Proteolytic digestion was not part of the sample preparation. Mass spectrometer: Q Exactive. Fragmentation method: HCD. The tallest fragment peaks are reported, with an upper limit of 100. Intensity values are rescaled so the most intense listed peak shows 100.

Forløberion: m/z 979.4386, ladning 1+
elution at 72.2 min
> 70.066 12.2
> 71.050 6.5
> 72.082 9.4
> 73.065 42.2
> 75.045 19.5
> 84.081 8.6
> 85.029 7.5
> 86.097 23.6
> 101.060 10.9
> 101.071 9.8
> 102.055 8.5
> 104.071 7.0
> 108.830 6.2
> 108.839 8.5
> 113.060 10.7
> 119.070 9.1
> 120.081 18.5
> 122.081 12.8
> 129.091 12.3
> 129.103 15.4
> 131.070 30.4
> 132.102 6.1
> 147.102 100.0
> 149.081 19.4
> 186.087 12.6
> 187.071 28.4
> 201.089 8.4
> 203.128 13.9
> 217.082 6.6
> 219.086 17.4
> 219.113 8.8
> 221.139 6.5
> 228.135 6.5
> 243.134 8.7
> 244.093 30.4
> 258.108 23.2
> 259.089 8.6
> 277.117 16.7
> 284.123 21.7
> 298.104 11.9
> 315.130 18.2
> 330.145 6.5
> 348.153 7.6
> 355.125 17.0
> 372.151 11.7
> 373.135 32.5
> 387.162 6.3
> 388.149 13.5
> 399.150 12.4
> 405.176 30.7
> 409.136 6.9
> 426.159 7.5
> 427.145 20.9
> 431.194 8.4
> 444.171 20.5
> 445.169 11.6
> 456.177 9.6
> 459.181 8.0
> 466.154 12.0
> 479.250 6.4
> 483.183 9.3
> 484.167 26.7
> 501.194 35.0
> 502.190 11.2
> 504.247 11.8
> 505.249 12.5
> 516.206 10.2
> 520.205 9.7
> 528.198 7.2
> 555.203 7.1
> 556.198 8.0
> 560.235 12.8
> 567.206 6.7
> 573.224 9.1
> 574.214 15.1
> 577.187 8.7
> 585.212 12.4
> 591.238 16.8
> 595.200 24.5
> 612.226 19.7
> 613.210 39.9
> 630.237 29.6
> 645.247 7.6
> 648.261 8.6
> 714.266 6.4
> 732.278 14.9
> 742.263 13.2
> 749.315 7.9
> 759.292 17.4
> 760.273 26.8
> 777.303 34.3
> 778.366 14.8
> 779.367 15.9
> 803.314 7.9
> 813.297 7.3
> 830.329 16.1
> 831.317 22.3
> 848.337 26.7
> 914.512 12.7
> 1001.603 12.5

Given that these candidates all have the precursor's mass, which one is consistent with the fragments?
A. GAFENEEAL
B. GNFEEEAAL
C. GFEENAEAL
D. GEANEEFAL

The answer is D.

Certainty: confident
Marked peaks: 613.21 b6-NH3, 501.19 b5, 777.30 b7, 373.14 NEE internal, 630.24 b6, 187.07 b2, 760.27 b7-NH3, 484.17 b5-NH3, 848.34 b8, 86.10 Imm-L/I, 258.11 b3, 831.32 b8-NH3, 444.17 EANE internal, 612.23 b6-H2O, 120.08 Imm-F, 315.13 EAN internal, 759.29 b7-H2O, 355.13 b4-NH3, 830.33 b8-H2O, 372.15 b4, 520.21 NEEF internal, 483.18 b5-H2O, 102.06 Imm-E, 749.32 a7, 348.15 EFA internal, 330.15 EFA-H2O internal, 479.25 y4, 132.10 y1